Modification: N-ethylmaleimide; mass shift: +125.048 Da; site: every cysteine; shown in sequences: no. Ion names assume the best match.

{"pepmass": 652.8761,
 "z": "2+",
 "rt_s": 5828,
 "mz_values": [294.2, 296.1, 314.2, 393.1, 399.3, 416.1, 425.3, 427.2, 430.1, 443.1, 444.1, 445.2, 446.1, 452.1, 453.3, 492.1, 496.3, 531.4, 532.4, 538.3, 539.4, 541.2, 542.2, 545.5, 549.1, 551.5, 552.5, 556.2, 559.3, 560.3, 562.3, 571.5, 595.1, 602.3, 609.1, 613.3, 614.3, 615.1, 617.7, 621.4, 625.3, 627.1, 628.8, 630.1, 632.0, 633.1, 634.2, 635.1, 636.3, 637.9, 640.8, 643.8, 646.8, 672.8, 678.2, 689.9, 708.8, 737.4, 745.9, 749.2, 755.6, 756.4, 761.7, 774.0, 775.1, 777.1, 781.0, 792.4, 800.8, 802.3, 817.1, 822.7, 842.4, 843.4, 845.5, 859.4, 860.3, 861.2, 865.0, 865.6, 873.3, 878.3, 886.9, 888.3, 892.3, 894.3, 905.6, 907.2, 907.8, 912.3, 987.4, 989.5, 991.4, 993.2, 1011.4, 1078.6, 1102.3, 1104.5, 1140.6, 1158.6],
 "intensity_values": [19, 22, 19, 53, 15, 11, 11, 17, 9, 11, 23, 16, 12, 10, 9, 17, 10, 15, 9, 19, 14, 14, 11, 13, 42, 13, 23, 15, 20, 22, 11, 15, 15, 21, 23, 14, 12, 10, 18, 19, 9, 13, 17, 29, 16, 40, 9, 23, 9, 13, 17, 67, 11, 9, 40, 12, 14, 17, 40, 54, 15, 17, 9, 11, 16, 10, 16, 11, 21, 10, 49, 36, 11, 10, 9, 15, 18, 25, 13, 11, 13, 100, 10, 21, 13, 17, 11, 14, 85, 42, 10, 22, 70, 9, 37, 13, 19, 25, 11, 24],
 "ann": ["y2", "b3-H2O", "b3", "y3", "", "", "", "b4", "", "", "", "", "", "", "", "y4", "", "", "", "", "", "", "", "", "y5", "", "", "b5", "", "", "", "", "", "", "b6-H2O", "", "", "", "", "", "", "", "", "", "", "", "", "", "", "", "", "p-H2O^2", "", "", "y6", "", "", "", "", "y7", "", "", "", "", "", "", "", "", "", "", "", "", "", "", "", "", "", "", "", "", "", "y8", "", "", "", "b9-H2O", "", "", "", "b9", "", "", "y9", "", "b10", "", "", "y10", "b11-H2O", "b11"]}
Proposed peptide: ISILEAEGVVFK, very strong
Modified residues: none | Monoisotopic mass: 1303.7388 Da | Precursor mass error: -0.8 ppm | Matched intensity: 35% | Neutral mass: 1303.738 Da

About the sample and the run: Digestion was done with trypsin. Instrument = Orbitrap Fusion Lumos; fragmentation = CID. Expect fragment mass errors of up to 0.5 m/z.